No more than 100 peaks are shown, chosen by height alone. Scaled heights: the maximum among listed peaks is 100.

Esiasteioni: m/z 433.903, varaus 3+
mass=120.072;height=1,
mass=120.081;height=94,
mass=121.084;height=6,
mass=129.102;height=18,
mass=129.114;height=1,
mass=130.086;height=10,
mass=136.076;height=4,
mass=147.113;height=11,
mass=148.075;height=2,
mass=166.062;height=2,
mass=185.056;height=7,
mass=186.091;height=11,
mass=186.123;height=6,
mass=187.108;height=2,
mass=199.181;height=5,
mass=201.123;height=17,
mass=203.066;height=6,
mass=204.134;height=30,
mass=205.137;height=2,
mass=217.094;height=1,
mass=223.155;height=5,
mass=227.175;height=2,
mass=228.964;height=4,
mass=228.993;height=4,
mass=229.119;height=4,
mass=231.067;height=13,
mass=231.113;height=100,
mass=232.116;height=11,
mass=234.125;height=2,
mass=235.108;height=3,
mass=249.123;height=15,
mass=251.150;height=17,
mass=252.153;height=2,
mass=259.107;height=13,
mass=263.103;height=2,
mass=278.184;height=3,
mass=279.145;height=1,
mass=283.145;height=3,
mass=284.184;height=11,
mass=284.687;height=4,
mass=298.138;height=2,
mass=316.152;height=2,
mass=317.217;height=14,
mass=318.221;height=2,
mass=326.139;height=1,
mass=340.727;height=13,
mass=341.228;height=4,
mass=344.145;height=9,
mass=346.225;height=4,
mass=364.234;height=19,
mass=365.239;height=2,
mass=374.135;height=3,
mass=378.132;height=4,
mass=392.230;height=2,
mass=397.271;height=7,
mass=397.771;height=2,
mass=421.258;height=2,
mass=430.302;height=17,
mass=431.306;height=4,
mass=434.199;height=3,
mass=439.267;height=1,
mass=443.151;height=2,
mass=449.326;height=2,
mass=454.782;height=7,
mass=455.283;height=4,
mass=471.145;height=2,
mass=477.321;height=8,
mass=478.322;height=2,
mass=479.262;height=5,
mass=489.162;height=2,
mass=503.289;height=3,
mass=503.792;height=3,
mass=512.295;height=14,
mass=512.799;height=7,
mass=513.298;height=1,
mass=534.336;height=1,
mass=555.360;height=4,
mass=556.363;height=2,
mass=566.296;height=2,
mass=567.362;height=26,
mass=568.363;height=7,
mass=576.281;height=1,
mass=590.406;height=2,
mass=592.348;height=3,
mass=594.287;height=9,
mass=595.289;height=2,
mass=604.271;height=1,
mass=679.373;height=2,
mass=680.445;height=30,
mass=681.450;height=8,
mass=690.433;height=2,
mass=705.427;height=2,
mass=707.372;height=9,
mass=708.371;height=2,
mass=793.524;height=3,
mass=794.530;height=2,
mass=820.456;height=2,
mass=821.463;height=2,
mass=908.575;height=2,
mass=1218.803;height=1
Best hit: EFDDILHLIGK, probability 99%
PTMs: none; Chemical formula: C60H94N14O18; Monoisotopic mass: 1298.6871 Da; Bonds covered: 9 of 10; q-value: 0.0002; Observed mass: 1298.687 Da; Residues whose order the peaks leave open: E1-F2
Assigned peaks: 120.081 F immonium, 121.084 F immonium iso1, 129.102 y1-H2O+, 130.086 y1-NH3+, 147.113 y1+, 186.123 y2-H2O+, 187.108 y2-NH3+, 199.181 internal-IL-CO, 201.123 internal-DI-CO, 204.134 y2+, 205.137 y2+ iso1, 223.155 internal-LH-CO, 227.175 internal-IL, 229.119 internal-DI, 235.108 internal-FD-CO, 249.123 a2+, 251.150 internal-LH, 252.153 internal-LH iso1, 259.107 b2-H2O+, 263.103 internal-FD, 284.184 y5++, 284.687 y5++ iso1, 317.217 y3+, 318.221 y3+ iso1, 340.727 y6++, 341.228 y6++ iso1, 344.145 internal-DDI, 364.234 internal-ILH, 365.239 internal-ILH iso1, 374.135 b3-H2O+, 378.132 internal-FDD, 397.271 y7++, 397.771 y7++ iso1, 421.258 internal-HLIG, 430.302 y4+, 431.306 y4+ iso1, 454.782 y8++, 455.283 y8++ iso1, 477.321 internal-ILHL, 478.322 internal-ILHL iso1, 479.262 internal-DILH, 489.162 b4-H2O+, 503.289 y9-H2O++, 503.792 y9-H2O++ iso1, 512.295 y9++, 512.799 y9++ iso1, 513.298 y9++ iso2, 567.362 y5+, 568.363 y5+ iso1, 680.445 y6+, 681.450 y6+ iso1, 793.524 y7+, 794.530 y7+ iso1

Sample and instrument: Sample conditions: organism: Metallosphaera javensis; material: whole cells; treatment: none (host monoculture). Enzyme: trypsin. For these measurements the instrument was Orbitrap Exploris 480 and fragmentation was done by HCD.